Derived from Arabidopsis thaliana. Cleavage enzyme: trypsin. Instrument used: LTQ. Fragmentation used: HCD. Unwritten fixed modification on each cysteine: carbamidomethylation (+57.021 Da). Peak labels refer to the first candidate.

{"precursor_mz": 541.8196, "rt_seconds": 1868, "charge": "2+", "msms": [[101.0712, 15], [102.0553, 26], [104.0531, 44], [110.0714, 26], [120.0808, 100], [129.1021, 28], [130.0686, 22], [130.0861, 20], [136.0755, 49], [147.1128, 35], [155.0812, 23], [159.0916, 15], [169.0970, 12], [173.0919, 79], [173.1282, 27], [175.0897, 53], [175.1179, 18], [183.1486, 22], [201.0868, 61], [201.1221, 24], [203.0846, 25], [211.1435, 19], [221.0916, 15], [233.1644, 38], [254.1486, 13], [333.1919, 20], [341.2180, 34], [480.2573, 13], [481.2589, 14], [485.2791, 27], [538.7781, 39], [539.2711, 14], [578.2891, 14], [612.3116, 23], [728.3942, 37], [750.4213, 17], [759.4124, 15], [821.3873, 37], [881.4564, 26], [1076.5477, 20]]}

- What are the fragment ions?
  147.1128 y1
759.4124 y6
485.2791 y8(2+)
211.1435 b2
129.1021 y1-H2O
130.0861 y1-NH3
183.1486 a2
110.0714 Imm-H
120.0808 Imm-F

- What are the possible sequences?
  IPLLTNHFK (confidence 0.98)

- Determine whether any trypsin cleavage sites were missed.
  Zero missed sites.

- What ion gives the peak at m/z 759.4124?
  m/z 759.4124 is due to y6, that is, the last 6 residues (LTNHFK), charge 1+.

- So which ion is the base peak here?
  That's Imm-F at m/z 120.0808, in other words the immonium ion of phenylalanine.